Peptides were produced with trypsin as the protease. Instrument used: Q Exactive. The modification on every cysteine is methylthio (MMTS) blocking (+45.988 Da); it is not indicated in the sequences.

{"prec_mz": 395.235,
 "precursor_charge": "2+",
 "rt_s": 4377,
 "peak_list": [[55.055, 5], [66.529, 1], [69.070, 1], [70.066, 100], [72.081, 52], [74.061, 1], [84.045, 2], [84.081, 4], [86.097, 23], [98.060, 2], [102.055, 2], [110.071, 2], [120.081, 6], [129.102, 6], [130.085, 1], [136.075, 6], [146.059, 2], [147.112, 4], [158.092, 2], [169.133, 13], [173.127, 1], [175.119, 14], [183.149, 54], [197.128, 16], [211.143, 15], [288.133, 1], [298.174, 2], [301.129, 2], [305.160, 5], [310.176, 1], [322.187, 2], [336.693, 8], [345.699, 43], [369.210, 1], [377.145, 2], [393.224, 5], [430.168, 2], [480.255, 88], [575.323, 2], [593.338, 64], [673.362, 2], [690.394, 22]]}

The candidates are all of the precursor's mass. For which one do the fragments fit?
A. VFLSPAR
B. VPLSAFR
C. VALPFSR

It is B, VPLSAFR.

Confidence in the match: very high, 99%
Ion assignments: 175.119 [y(1)]; 322.187 [y(2)]; 393.224 [y(3)]; 480.255 [y(4)]; 593.338 [y(5)]; 690.394 [y(6)]; 345.699 [y(6)^2+]; 197.128 [b(2)]; 158.092 [y(1)-NH3]; 305.160 [y(2)-NH3]; 575.323 [y(5)-H2O]; 673.362 [y(6)-NH3]; 336.693 [y(6)-H2O^2+]; 169.133 [a(2)]; 183.149 [PL-CO internal]; 211.143 [PL internal]; 298.174 [PLS internal]; 369.210 [PLSA internal]; 70.066 [P immonium]; 72.081 [V immonium]; 86.097 [L/I immonium]; 120.081 [F immonium]